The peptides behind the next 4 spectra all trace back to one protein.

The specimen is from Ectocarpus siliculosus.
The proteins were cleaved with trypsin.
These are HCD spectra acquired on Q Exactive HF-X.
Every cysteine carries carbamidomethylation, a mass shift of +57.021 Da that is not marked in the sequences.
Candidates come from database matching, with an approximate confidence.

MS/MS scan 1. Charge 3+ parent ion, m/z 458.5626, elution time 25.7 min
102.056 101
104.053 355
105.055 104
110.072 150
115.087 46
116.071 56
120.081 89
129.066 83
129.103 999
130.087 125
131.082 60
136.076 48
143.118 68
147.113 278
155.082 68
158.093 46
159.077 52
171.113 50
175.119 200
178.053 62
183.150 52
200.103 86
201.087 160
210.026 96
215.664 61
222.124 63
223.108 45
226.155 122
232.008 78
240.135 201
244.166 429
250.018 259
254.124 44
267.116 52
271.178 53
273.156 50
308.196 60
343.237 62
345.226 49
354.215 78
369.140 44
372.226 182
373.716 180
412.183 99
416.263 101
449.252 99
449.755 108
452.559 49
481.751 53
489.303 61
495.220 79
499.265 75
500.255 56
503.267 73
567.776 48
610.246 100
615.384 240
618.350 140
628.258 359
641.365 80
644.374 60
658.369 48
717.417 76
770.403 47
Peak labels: 129.103: y1-H2O | 244.166: y2 | 628.258: b6 | 104.053: immonium M | 147.113: y1 | 615.384: y6 | 240.135: b2 | 372.226: internal GSKV | 373.716: y7++ | 130.087: y1-NH3 | 226.155: y2-H2O | 610.246: b6-H2O | 412.183: b4 | 495.220: b5-H2O | 222.124: b2-H2O | 343.237: y3 | 308.196: y6++ | 481.751: y9++ | 273.156: internal GSK | 452.559: p-H2O+++ | 567.776: y11++ | 223.108: b2-NH3
Putative peptide: (-17.03)-QKGDTDMGSKVPK (confidence 99%)

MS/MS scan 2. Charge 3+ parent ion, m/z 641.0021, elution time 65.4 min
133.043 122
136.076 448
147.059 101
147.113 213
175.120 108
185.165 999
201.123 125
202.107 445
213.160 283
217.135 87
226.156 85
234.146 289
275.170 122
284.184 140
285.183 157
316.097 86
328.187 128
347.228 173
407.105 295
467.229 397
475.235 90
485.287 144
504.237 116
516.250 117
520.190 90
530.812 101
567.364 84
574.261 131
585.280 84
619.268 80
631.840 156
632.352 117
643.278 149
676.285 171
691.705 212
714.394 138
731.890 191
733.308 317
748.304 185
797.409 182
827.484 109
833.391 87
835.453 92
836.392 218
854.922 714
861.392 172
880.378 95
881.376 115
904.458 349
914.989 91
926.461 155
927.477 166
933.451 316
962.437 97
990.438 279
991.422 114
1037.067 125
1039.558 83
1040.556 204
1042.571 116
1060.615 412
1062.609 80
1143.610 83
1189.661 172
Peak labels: 185.165: a2 | 854.922: y14++ | 1060.615: y9 | 904.458: y15++ | 407.105: internal DMC | 234.146: y2 | 213.160: b2 | 147.113: y1 | 731.890: y12++ | 797.409: y13++ | 347.228: y3 | 861.392: b7 | 1189.661: y10 | 714.394: internal PKNFQV | 328.187: b3 | 133.043: immonium C(cam) | 530.812: y9++ | 520.190: internal DMCI | 833.391: a7
Putative peptide: IVDMCIEPKNFQVLSK (confidence 99%)

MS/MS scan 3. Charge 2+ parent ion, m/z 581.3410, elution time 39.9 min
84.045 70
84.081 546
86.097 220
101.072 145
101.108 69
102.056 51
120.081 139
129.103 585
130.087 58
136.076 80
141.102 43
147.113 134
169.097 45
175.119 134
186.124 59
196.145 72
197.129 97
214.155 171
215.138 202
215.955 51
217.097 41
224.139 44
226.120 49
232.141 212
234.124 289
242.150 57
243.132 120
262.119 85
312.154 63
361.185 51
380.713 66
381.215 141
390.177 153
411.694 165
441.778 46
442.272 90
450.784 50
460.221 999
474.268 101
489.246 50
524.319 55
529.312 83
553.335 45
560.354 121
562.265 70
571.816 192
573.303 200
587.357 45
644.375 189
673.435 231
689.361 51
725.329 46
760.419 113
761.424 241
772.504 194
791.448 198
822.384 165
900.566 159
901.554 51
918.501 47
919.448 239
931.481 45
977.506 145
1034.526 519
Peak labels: 84.081: immonium K-NH3 | 234.124: a2 | 673.435: y6 | 86.097: immonium L/I | 772.504: y7 | 900.566: y8 | 390.177: b3 | 101.072: immonium Q | 120.081: immonium F | 175.119: y1 | 560.354: y5 | 442.272: y8-NH3++ | 262.119: b2 | 84.045: immonium Q-NH3 | 101.108: immonium K | 524.319: y9++ | 689.361: b6 | 450.784: y8++ | 489.246: b4 | 441.778: y8-H2O++
Putative peptide: NFQVLSKVAR (confidence 99%)

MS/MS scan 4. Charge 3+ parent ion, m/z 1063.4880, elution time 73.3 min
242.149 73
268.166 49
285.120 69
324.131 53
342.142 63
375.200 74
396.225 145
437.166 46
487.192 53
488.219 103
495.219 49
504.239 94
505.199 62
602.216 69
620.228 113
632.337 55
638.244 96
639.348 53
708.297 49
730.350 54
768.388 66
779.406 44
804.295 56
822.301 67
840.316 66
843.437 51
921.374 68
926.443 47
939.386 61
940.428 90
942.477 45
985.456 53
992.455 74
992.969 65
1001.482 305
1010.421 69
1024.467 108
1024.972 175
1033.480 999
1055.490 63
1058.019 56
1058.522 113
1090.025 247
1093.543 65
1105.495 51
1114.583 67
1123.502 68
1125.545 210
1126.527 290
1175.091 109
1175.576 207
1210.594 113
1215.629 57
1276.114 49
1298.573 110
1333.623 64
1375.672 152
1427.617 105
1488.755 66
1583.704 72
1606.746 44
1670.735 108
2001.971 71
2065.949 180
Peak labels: 1033.480: y19++ | 1001.482: y19-CH4SO++ | 1126.527: y9 | 1090.025: y20++ | 1125.545: y21++ | 2065.949: y19 | 1024.972: y19-NH3++ | 396.225: internal PGLQ | 620.228: b7-H2O | 1058.522: y20-CH4SO++ isotope | 1210.594: y23++ | 1298.573: y11 | 1175.091: y22++ | 1024.467: y19-H2O++ | 1670.735: y15 | 1427.617: y12 | 638.244: b7 | 504.239: y4 | 375.200: y3 | 242.149: internal LQ | 1583.704: y14 | 1010.421: b11 | 285.120: b4-H2O | 921.374: b10-H2O | 1123.502: b12 | 822.301: b9-H2O | 840.316: b9 | 1093.543: y21-CH4SO++ | 1333.623: y25++ | 342.142: b5-H2O | 1055.490: y8 | 505.199: b6-H2O | 939.386: b10 | 1058.019: y20-CH4SO++ | 632.337: y5 | 1105.495: b12-H2O | 268.166: internal LPG | 1276.114: y24++ | 926.443: y7 | 437.166: internal TGYD | 779.406: y6 | 1606.746: y15-CH4SO
Putative peptide: GGSTGYDMAVALPGLQSGVEGDAEM(+15.99)FKENNK (confidence 99%)

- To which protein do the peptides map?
  Manganese stabilising protein (PsbO, D8LG03).

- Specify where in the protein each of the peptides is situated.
  IVDMCIEPKNFQVLSK (117-132), NFQVLSKVAR (126-135), GGSTGYDMAVALPGLQSGVEGDAEMFKENNK (239-269), QKGDTDMGSKVPK (300-312).

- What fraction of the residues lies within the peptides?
  Sequence coverage is 19% (63 of 325 residues).